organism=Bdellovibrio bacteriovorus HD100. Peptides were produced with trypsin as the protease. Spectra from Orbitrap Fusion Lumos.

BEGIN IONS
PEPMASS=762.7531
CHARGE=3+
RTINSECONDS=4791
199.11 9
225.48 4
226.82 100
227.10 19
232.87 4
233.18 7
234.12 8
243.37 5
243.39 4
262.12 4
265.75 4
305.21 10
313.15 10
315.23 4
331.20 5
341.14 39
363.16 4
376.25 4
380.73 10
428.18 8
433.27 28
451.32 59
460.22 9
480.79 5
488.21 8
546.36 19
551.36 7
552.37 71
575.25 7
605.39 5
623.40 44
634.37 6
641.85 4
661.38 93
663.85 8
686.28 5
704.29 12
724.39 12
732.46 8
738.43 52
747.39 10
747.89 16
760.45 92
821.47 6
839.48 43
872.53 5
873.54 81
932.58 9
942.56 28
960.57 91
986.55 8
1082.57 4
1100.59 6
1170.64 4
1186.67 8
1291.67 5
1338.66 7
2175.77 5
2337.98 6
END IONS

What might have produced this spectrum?
1. [TMTpro]-QIDVLSPENFTDATK[TMTpro], 0.99

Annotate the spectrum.
int PE-CO = 199.11 | int PE = 227.10 | int NF-CO = 234.12 | int NF = 262.12 | whole tag = 305.21 | int PEN = 341.14 | int NFT = 363.16 | int SPEN = 428.18 | b1 = 433.27 | y1 = 451.32 | int PENF = 488.21 | b2 = 546.36 | y2 = 552.37 | y3-H2O = 605.39 | y3 = 623.40 | b3 = 661.38 | y9++ = 663.85 | int PENFTD = 704.29 | a4 = 732.46 | y4 = 738.43 | b4 = 760.45 | y5-H2O = 821.47 | y5 = 839.48 | b5 = 873.54 | a6 = 932.58 | b6-H2O = 942.56 | b6 = 960.57 | y6 = 986.55 | y7-H2O = 1082.57 | y7 = 1100.59 | b8 = 1186.67

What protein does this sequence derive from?
Probable outer membrane protein (ompA, Q6MK00), residues 55 to 69.

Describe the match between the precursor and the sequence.
Taking 762.7540 as the calculated m/z, the error equals -1.1 ppm.

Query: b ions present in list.
b1, b2, b3, b4, b5, b6 and b8.

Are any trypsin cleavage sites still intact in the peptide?
No.